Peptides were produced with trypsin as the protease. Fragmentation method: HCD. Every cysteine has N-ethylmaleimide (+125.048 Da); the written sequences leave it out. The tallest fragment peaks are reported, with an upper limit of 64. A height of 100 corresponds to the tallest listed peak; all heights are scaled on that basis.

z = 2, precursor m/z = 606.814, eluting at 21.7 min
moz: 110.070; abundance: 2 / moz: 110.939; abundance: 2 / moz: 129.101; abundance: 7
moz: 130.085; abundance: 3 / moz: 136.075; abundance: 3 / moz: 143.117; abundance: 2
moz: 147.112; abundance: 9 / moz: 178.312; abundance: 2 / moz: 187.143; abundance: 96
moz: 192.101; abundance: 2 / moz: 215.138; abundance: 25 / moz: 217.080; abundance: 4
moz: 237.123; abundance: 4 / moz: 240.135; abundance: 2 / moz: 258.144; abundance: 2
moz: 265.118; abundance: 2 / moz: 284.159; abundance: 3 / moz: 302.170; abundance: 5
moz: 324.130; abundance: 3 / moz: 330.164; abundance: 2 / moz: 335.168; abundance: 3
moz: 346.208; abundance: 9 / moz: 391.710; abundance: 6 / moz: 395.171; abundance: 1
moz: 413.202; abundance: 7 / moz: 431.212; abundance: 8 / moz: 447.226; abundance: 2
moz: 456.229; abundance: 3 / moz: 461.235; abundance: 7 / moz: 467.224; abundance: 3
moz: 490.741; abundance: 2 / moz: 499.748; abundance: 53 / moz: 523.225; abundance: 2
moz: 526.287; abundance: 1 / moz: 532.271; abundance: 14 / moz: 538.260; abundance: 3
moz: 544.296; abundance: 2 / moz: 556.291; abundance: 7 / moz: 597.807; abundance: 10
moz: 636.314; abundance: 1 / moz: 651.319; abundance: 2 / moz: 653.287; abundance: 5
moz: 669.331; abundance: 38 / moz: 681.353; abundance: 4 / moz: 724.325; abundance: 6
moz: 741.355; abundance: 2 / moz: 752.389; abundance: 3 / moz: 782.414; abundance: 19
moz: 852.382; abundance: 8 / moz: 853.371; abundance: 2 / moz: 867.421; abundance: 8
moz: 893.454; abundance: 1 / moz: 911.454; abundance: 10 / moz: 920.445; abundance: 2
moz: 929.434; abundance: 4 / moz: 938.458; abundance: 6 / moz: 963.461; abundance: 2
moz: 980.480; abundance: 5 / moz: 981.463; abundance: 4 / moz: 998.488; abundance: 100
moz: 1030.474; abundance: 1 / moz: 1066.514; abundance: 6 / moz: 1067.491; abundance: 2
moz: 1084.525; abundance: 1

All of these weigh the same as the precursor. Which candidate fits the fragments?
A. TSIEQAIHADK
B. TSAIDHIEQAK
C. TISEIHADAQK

C, which is TISEIHADAQK.

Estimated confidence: 99%
Ion assignments: 110.070: imm. H; 129.101: y1-H2O; 130.085: y1-NH3; 147.112: y1; 187.143: a2; 215.138: b2; 217.080: internal SE; 258.144: y2-NH3; 284.159: b3-H2O; 302.170: b3; 324.130: internal HAD; 330.164: internal ISE; 335.168: y6 2+; 346.208: y3; 391.710: y7 2+; 413.202: b4-H2O; 431.212: b4; 447.226: y8-H2O 2+; 456.229: y8 2+; 461.235: y4; 467.224: internal SEIH; 490.741: y9-H2O 2+; 499.748: y9 2+; 526.287: b5-H2O; 532.271: y5; 544.296: b5; 556.291: y10 2+; 597.807: parent-H2O 2+; 651.319: y6-H2O; 669.331: y6; 681.353: b6; 752.389: b7; 782.414: y7; 867.421: b8; 893.454: y8-H2O; 911.454: y8; 920.445: b9-H2O; 938.458: b9; 980.480: y9-H2O; 981.463: y9-NH3; 998.488: y9; 1066.514: b10